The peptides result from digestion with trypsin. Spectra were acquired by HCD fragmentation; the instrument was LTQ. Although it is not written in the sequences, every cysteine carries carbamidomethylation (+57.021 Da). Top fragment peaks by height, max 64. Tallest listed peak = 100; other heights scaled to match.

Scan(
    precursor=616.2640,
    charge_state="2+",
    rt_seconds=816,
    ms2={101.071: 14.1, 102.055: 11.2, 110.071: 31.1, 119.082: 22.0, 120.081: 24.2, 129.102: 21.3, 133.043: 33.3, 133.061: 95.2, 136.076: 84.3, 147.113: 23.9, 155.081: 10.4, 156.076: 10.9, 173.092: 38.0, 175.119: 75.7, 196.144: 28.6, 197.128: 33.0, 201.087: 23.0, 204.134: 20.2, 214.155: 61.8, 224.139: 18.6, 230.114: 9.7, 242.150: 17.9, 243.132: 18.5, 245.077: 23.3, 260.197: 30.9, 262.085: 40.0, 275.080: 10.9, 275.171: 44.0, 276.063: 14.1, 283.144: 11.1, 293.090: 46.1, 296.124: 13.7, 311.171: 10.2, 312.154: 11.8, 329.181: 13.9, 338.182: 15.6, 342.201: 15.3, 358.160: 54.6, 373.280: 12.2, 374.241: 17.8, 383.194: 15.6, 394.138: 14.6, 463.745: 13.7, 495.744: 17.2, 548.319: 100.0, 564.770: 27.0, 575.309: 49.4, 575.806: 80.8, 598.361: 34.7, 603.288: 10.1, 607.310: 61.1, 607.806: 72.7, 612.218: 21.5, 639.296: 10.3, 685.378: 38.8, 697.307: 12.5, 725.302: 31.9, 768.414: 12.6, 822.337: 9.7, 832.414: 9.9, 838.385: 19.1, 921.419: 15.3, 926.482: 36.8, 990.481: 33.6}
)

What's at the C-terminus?
Asparagine, written N.

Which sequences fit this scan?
{"AENCHILTCN": "confident, 99%"}

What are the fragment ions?
133.061 -> y1+, 293.090 -> y2+, 394.138 -> y3+, 201.087 -> b2+, 612.218 -> b5+, 725.302 -> b6+, 838.385 -> b7+, 275.080 -> y2-H2O+, 276.063 -> y2-NH3+, 921.419 -> b8-H2O+, 173.092 -> a2+, 697.307 -> a6+, 102.055 -> imm E, 110.071 -> imm H, 133.043 -> imm C(cam)